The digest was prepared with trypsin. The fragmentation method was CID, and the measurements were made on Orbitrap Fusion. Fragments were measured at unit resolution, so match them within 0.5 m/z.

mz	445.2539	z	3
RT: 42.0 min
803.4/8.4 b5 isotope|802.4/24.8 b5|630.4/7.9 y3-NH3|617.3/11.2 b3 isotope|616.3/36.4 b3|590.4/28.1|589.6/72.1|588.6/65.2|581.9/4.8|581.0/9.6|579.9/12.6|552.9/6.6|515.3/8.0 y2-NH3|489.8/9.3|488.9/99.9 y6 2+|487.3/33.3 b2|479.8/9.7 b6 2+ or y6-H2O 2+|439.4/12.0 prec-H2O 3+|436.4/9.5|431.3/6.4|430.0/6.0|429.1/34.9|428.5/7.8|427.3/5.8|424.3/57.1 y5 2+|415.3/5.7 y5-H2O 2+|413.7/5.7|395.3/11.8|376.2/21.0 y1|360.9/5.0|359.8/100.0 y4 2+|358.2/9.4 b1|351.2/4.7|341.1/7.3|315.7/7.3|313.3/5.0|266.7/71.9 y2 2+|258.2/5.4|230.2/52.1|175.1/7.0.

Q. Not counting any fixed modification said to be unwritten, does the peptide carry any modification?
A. Yes; a TMT 6/10/11-plex tag on the N-terminus and a TMT 6/10/11-plex tag on K7.

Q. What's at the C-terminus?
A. Lysine, symbol K.

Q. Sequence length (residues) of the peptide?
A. Number of residues: 7.

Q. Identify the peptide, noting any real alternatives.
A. (+229.16)-QEEADRK(+229.16) (confidence 0.99)

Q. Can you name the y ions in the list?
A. y1, y2, y4, y5 and y6.

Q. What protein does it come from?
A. Caldesmon (CALD1, Q05682), residues 588 to 594.